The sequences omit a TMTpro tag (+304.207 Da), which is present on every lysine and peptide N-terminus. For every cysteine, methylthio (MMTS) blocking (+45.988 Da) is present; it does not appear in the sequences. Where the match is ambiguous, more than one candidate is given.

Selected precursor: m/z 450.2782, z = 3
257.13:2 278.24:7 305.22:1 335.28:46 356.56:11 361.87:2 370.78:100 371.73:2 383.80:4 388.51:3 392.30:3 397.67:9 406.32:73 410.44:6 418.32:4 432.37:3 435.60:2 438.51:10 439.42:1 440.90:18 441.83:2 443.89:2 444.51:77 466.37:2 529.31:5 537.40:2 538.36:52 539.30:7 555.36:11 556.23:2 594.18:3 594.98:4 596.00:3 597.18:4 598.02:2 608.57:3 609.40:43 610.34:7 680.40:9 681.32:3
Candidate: LHNAASK
Conf.: 99%
Alternative assignments: none close
Chemical formula: C47[13C]14H103N13[15N]4O16
Calculated monoisotopic mass: 1347.8120 Da
Protein match: Kinase D-interacting substrate of 220 kDa (KIDINS220, Q9ULH0)
Organism: Homo sapiens
Neutral mass: 1347.813 Da
Stretches of unproven order: S6-K7
Ion assignments:
257.13 2 ?
278.24 7 b2^2
305.22 1 ?
335.28 46 b3^2
356.56 11 ?
361.87 2 ?
370.78 100 b4^2
371.73 2 ?
383.80 4 ?
388.51 3 ?
392.30 3 ?
397.67 9 ?
406.32 73 b5^2
410.44 6 ?
418.32 4 b1
432.37 3 ?
435.60 2 ?
438.51 10 ?
439.42 1 ?
440.90 18 b6-18^2
441.83 2 ?
443.89 2 ?
444.51 77 parent-18^3
466.37 2 y6^2
529.31 5 ?
537.40 2 b2-18
538.36 52 y2
539.30 7 y2 13C
555.36 11 b2
556.23 2 b2 13C
594.18 3 ?
594.98 4 ?
596.00 3 ?
597.18 4 ?
598.02 2 ?
608.57 3 ?
609.40 43 y3
610.34 7 y3 13C
680.40 9 y4
681.32 3 y4 13C

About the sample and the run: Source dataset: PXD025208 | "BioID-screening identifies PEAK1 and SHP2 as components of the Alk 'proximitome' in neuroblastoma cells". Biological source: Homo sapiens. Streptavidin pull-down of biotinylated proteins, on-bead LysC/trypsin digestion, TMTpro 16-plex labelling, high-pH reversed-phase fractionation into 5 fractions; nanoLC C18 on Orbitrap Fusion Lumos, SPS-MS3 reporter quantitation. Sample details: strain: neuroblastoma cell line expressing inducible ALK-BirA*; material: cells; extract: streptavidin pull-down of biotinylated proteins. Protease used: trypsin. Precursors were fragmented using CID; instrument: Orbitrap Fusion Lumos. Expect fragment mass errors of up to 0.5 m/z.